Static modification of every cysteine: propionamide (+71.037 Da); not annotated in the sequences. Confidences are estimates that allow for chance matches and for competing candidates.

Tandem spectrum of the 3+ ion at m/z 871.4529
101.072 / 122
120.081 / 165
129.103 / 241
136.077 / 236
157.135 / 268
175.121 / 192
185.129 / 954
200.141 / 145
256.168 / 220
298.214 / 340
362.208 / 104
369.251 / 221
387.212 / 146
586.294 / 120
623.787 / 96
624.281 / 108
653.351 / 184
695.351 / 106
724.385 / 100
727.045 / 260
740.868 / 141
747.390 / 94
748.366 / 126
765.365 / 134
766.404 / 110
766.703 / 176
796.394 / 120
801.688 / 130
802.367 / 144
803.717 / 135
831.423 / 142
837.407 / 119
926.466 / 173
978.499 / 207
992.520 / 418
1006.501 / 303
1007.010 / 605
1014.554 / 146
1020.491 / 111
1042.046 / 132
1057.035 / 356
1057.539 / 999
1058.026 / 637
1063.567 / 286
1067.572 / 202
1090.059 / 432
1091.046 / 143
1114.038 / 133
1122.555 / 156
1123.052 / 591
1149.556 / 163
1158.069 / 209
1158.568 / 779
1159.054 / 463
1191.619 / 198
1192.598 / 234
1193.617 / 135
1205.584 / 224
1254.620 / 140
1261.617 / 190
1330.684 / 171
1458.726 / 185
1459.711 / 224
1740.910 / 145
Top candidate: IAIAMTGSQPLAEHEAPELYAMIR [99%]
Elemental formula: C115H186N30O35S2 | Calculated mass: 2611.3138 Da | Mass error: +8.8 ppm | Matched intensity: 40% | Protein match: Protease HtpX homolog (htpX, A0A1M6MHD0)
Fragment matches:
- 101.072: Imm-Q
- 136.077: Imm-Y
- 157.135: a_2
- 175.121: y_1
- 185.129: b_2
- 256.168: AIA internal
- 298.214: b_3
- 369.251: b_4
- 653.351: y_5
- 765.365: y_13++
- 992.520: y_8
- 1006.501: y_18++
- 1007.010: y_18++ 13C
- 1057.035: y_19++
- 1063.567: y_9
- 1114.038: y_20-NH3++
- 1122.555: y_20++
- 1149.556: y_21-NH3++
- 1158.069: y_21++
- 1192.598: y_10
- 1205.584: y_22-H2O++
- 1458.726: y_12

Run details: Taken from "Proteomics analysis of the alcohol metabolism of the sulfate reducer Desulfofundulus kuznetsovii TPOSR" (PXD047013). The material is from Desulfofundulus sp. TPOSR. Sample details: strain: TPOSR (DSM 110707); genome: GCF_011393055.1; material: cells; treatment: lactate (20 mM) as electron donor; time: mid-exponential phase. Protein digestion was performed with trypsin. Acquisition details: instrument Orbitrap Exploris 480, fragmentation HCD.